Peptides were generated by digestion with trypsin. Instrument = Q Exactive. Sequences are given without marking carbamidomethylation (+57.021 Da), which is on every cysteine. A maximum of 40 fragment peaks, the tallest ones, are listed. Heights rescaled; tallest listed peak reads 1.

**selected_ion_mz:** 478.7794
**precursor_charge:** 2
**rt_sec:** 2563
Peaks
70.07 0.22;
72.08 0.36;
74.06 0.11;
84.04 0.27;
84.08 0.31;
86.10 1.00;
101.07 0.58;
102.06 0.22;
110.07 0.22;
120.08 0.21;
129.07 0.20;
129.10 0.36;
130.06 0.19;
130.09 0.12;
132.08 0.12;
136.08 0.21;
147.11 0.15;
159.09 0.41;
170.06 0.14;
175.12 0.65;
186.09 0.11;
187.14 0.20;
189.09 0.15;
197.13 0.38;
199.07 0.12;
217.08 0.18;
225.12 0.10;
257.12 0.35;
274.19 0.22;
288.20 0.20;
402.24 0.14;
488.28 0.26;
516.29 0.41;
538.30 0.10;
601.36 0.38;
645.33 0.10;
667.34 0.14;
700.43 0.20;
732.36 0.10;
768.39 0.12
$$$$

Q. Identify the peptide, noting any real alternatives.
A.
1. AGQVIAEIR: almost certain

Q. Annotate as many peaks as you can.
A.
175.12: y1
288.20: y2
488.28: y4
601.36: y5
700.43: y6
129.07: b2
257.12: b3
101.07: a2
186.09: internal GQ
72.08: immonium V
84.04: immonium E-H2O
86.10: immonium L/I
102.06: immonium E

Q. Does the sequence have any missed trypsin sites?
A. Missed cleavages: none.

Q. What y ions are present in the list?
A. y1, y2, y4, y5 and y6.

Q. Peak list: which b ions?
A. b2 and b3.